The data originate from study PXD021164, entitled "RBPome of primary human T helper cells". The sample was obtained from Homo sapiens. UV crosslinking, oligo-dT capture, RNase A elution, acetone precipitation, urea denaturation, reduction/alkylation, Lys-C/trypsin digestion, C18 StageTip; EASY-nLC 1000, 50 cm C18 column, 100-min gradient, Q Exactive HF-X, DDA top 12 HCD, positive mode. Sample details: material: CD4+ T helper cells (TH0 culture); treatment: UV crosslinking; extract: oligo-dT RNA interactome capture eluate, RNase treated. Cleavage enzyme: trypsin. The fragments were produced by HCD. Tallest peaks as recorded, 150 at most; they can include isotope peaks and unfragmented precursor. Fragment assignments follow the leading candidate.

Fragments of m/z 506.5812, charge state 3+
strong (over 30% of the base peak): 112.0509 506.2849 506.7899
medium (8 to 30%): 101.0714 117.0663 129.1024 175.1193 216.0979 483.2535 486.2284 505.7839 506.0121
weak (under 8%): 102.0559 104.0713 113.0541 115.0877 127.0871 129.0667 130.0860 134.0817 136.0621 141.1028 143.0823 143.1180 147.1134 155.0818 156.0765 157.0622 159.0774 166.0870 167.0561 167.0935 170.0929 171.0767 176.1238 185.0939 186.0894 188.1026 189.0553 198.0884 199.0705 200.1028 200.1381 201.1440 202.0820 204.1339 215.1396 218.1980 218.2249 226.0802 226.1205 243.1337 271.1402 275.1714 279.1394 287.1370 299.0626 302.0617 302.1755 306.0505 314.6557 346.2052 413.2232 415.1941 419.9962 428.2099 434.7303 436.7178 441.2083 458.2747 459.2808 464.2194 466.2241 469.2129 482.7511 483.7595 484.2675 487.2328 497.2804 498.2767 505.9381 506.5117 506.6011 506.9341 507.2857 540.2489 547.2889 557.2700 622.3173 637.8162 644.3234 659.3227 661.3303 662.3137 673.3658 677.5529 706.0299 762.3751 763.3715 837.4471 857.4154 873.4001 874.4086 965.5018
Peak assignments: 147.1134 -> y(1), 204.1339 -> y(2), 275.1714 -> y(3), 346.2052 -> y(4), 547.2889 -> y(6), 661.3303 -> y(7), 762.3751 -> y(8), 216.0979 -> b(2), 287.1370 -> b(3), 415.1941 -> b(4), 486.2284 -> b(5), 557.2700 -> b(6), 857.4154 -> b(9), 129.1024 -> y(1)-H2O, 130.0860 -> y(1)-NH3, 873.4001 -> y(9)-NH3, 436.7178 -> y(9)-H2O(2+), 198.0884 -> b(2)-H2O, 469.2129 -> b(5)-NH3, 540.2489 -> b(6)-NH3, 117.0663 -> a(1), 188.1026 -> a(2), 200.1028 -> AAG internal, 271.1402 -> AAQ internal, 101.0714 -> immonium Q, 487.2328 -> b(5) 13C, 763.3715 -> y(8) 13C, 874.4086 -> y(9)-NH3 13C
Best match: (cam)-SAAQAAAQTNSNAAGK
Assignment confidence: 75%
Runners-up: other [25%]
Measured neutral mass: 1516.722 Da